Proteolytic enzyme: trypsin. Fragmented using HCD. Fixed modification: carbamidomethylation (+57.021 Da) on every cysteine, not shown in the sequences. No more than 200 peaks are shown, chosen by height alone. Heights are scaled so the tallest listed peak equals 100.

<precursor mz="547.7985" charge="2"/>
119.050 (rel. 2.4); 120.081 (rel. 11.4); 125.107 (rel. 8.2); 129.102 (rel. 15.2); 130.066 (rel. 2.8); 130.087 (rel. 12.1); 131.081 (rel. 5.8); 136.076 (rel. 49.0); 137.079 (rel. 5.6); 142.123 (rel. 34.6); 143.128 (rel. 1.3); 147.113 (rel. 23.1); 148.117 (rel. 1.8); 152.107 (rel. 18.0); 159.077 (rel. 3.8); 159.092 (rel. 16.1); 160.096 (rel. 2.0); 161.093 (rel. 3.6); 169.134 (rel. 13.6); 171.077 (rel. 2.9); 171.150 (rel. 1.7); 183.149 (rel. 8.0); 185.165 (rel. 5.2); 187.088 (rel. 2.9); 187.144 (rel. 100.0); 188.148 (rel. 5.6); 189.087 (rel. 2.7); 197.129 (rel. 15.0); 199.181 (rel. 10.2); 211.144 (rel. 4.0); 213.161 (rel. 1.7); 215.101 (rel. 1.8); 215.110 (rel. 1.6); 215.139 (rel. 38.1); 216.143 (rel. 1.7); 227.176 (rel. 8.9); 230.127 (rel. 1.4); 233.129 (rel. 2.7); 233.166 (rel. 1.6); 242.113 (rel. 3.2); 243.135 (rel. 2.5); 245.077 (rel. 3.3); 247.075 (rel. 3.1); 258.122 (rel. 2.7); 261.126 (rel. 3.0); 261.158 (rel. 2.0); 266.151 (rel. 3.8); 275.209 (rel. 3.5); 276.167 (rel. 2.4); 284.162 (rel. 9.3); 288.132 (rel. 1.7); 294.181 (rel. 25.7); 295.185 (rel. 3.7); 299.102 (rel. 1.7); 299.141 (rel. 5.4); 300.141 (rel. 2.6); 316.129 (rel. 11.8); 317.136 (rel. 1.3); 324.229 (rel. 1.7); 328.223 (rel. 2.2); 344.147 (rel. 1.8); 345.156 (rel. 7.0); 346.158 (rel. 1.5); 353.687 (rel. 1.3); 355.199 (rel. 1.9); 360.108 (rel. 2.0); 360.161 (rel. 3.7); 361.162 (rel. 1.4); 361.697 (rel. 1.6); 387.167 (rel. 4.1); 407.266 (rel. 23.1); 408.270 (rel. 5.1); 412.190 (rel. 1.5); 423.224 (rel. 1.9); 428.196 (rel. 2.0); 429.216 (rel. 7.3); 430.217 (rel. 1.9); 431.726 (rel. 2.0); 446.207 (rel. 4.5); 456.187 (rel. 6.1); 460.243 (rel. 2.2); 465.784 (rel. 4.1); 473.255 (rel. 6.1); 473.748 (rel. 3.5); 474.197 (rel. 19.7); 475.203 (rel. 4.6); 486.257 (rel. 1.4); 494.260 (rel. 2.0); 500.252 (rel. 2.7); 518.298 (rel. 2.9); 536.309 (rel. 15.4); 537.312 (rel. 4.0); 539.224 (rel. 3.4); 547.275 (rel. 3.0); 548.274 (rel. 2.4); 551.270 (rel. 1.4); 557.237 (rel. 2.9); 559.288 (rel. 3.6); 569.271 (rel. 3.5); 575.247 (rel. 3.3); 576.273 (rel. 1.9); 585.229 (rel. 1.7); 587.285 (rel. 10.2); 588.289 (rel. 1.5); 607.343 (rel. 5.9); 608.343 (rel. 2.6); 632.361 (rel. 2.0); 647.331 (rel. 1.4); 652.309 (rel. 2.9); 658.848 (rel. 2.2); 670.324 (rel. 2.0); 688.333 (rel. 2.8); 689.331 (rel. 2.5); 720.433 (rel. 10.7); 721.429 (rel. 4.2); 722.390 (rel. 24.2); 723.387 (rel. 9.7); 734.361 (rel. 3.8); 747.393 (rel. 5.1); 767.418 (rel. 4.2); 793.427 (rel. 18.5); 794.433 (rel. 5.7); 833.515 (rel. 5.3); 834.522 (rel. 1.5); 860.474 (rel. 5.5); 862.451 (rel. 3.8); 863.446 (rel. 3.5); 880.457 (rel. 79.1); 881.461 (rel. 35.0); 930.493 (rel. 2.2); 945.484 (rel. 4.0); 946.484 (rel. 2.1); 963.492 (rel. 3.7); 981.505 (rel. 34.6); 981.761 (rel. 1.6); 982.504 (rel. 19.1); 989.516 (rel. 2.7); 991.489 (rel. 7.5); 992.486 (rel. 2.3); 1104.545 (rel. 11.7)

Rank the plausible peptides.
- LTSAWELFK [very high, 99%]

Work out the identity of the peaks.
[(147.113, "y1 +K"), (294.181, "y2 +F"), (407.266, "y3 +L"), (536.309, "y4 +E"), (722.390, "y5 +W"), (361.697, "y5 2+"), (793.427, "y6 +A"), (880.457, "y7 +S"), (981.505, "y8 +T"), (215.139, "b2 +LT"), (559.288, "b5 +SAW"), (688.333, "b6 +E"), (129.102, "y1-H2O"), (130.087, "y1-NH3"), (518.298, "y4-H2O"), (862.451, "y7-H2O"), (431.726, "y7-H2O 2+"), (963.492, "y8-H2O"), (197.129, "b2-H2O"), (284.162, "b3-H2O"), (355.199, "b4-H2O"), (670.324, "b6-H2O"), (187.144, "a2"), (131.081, "int. SA-CO"), (159.077, "int. SA"), (161.093, "int. TS-CO"), (171.077, "int. TS-H2O"), (189.087, "int. TS"), (230.127, "int. AW-CO"), (233.166, "int. LF-CO"), (243.135, "int. EL"), (258.122, "int. AW"), (261.158, "int. LF"), (288.132, "int. WE-CO"), (316.129, "int. WE"), (345.156, "int. SAW"), (387.167, "int. AWE"), (429.216, "int. WEL"), (446.207, "int. TSAW"), (474.197, "int. SAWE"), (500.252, "int. AWEL"), (120.081, "Imm-F"), (159.092, "Imm-W"), (148.117, "y1 iso1"), (160.096, "Imm-W iso1"), (188.148, "a2 iso1"), (216.143, "b2 iso1"), (295.185, "y2 iso1"), (317.136, "int. WE iso1"), (346.158, "int. SAW iso1"), (408.270, "y3 iso1"), (430.217, "int. WEL iso1"), (475.203, "int. SAWE iso1"), (537.312, "y4 iso1"), (689.331, "b6 iso1"), (723.387, "y5 iso1"), (794.433, "y6 iso1"), (881.461, "y7 iso1"), (982.504, "y8 iso1")]
Probable second peptide in the scan: TLILVDEIDDEIKK (3+), giving y2 275.209, b3 328.223, y5 632.361, y6 747.393, y7 860.474, y8 989.516, y9 1104.545